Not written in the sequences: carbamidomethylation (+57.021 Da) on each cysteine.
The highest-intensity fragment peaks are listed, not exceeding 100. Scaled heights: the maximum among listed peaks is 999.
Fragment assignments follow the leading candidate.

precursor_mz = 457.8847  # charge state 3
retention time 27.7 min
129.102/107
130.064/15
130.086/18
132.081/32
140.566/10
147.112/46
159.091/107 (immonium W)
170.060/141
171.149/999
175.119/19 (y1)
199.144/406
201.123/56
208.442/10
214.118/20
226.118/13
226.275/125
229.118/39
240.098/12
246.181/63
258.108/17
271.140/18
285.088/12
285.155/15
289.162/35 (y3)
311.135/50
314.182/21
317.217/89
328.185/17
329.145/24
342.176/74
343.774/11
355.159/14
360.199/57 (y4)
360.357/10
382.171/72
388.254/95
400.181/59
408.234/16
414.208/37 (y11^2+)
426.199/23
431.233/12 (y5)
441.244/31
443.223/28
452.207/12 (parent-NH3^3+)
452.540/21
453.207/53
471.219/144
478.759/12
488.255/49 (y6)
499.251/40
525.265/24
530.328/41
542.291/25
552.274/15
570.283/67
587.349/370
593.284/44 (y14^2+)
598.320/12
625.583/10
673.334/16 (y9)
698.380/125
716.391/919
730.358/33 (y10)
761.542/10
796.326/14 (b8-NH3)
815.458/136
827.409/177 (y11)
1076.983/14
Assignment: WDDKPGGGAGAAGGR (90%)
Modified residues: none
Formula: C57H86N20O20
Calculated monoisotopic mass: 1370.6327 Da
Precursor error: -0.3 ppm
Bond coverage: 9 of 14
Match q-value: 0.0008
Observed mass: 1370.632 Da
Order not fixed by the main ion series: D2-K4, G7-A9

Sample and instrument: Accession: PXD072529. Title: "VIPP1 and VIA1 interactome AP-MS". Species in the dataset: Synechocystis sp. PCC 6803 and Chlamydomonas reinhardtii. Recorded for this sample: extract: co-immunoprecipitation eluate, in-gel trypsin digest. Enzyme: trypsin. The fragmentation method was HCD.